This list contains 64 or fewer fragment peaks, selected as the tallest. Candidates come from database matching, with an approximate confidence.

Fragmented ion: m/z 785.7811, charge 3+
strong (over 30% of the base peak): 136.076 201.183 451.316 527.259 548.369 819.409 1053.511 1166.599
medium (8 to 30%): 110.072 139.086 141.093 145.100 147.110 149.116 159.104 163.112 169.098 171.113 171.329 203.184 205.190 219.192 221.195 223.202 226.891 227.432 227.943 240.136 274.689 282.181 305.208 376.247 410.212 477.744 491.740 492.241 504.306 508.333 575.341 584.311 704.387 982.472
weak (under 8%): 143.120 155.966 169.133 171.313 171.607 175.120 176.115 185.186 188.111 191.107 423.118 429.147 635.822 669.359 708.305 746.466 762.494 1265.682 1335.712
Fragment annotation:
451.316  y1+
548.369  y2+
274.689  y2++
762.494  y4+
376.247  b1+
504.306  b2+
575.341  b3+
704.387  b4+
819.409  b5+
982.472  b6+
1053.511  b7+
1166.599  b8+
1265.682  b9+
171.113  int(AV)
136.076  immonium Y
305.208  cleaved tag
What it could be:
1) (itraq8)-AQAEDYALVSAVATLPK(itraq8) (prob. 0.99)
PTMs: an iTRAQ 8-plex tag on the N-terminus and an iTRAQ 8-plex tag on K17
Elemental formula: C92[13C]14H175N25[15N]2O32
Monoisotopic mass: 2354.3307 Da
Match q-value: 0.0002
Neutral mass: 2354.321 Da
Residues the ladder does not order: S10-A13, T14-L15

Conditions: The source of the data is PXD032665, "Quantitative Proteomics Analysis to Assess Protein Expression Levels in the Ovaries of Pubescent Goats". Sampled organism(s): Capra hircus. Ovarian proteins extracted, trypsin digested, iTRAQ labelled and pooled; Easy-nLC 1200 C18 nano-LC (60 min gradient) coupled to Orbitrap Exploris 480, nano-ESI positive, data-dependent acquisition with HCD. Cleavage enzyme: trypsin.